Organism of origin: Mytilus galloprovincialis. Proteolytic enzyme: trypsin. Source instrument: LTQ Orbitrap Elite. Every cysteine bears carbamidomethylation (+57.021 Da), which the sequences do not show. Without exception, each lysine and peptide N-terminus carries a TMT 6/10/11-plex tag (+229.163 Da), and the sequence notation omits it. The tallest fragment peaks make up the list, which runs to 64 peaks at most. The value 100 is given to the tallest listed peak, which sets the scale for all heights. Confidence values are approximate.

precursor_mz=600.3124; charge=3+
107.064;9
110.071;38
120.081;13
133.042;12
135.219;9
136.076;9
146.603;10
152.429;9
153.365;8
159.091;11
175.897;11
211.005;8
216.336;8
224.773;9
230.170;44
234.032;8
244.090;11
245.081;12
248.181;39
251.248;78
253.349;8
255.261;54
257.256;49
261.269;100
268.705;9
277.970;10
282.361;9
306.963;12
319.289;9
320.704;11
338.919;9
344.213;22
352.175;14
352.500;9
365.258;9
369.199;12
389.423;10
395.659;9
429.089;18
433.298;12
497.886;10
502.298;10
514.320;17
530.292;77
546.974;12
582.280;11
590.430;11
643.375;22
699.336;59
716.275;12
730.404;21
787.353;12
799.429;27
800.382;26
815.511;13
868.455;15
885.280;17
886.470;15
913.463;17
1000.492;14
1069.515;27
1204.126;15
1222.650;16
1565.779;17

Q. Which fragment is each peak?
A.
369.199 → y3
699.336 → y6
800.382 → y7
913.463 → y8
1000.492 → y9
1069.515 → y10
344.213 → b1
530.292 → b2
643.375 → b3
730.404 → b4
799.429 → b5
886.470 → b6
352.175 → y3-NH3
868.455 → b6-H2O
502.298 → a2
110.071 → immonium H
133.042 → immonium C(cam)
159.091 → immonium W
230.170 → whole tag

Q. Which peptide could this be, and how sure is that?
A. NWLSS[Dehydrated]SLTGLCGHR
Estimated confidence: 85%

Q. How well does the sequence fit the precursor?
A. Calc. m/z 600.3122, error +0.4 ppm.

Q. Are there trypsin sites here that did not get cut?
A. Count: 0.

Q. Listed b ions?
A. b1, b2, b3, b4, b5 and b6.

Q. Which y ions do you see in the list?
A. y3, y6, y7, y8, y9 and y10.